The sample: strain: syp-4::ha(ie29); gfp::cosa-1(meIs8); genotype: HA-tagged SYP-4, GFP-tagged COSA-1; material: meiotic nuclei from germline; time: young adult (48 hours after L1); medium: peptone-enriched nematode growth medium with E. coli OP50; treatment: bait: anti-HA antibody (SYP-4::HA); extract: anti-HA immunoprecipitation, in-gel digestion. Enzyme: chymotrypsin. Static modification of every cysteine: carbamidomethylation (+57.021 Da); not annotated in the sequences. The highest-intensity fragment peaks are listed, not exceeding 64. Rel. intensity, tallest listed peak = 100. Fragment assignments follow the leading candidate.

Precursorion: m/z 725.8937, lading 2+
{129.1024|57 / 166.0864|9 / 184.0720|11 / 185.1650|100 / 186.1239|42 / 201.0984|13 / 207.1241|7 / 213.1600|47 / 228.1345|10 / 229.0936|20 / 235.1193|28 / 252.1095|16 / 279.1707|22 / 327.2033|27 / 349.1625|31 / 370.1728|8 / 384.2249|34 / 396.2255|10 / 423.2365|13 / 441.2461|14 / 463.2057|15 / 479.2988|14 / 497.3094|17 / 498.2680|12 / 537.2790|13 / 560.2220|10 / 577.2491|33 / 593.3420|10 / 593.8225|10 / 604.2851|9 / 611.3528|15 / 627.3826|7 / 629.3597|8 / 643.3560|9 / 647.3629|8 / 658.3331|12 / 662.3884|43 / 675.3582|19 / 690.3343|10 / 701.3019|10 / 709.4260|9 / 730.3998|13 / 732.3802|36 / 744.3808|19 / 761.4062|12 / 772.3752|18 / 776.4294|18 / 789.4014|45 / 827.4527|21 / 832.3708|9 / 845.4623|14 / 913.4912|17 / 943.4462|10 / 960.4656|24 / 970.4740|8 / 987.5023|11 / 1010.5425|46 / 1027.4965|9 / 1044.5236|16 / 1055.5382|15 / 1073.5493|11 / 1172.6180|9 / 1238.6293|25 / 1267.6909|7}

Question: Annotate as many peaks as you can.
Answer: 166.0864 = y1 +F, 279.1707 = y2 +L, 662.3884 = y6, 776.4294 = y7 +N, 913.4912 = y8 +H, 1010.5425 = y9 +P, 1238.6293 = y11 +NN, 213.1600 = b2 +VI, 327.2033 = b3 +N, 441.2461 = b4 +N, 675.3582 = b6 +PH, 789.4014 = b7 +N, 987.5023 = b9 +PT, 1044.5236 = b10 +G, 1172.6180 = b11 +K, 643.3560 = b12^2 +L, 423.2365 = b4-H2O, 658.3331 = b6-NH3, 772.3752 = b7-NH3, 970.4740 = b9-NH3, 1027.4965 = b10-NH3, 1267.6909 = b12-H2O, 185.1650 = a2, 647.3629 = a6, 761.4062 = a7, 186.1239 = int(GK), 201.0984 = int(NN-CO), 207.1241 = int(PH-CO), 228.1345 = int(IN), 229.0936 = int(NN), 235.1193 = int(PH), 252.1095 = int(HN), 349.1625 = int(NPH), 370.1728 = int(NPTG), 384.2249 = int(PTGK), 463.2057 = int(NNPH), 497.3094 = int(PTGKL), 604.2851 = int(PHNPTG)

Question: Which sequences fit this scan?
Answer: {"VINNPHNPTGKLF": "99%"}

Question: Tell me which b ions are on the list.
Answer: b2, b3, b4, b6, b7, b9, b10, b11 and b12.

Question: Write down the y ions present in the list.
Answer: y1, y2, y6, y7, y8, y9 and y11.

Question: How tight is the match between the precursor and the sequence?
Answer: Error in ppm: 0.0 (calculated m/z 725.8937).

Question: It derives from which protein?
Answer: Kynurenine--oxoglutarate transaminase (nkat-3, Q8MP09), residues 197 to 209 (other genes whose proteins hold it: 1).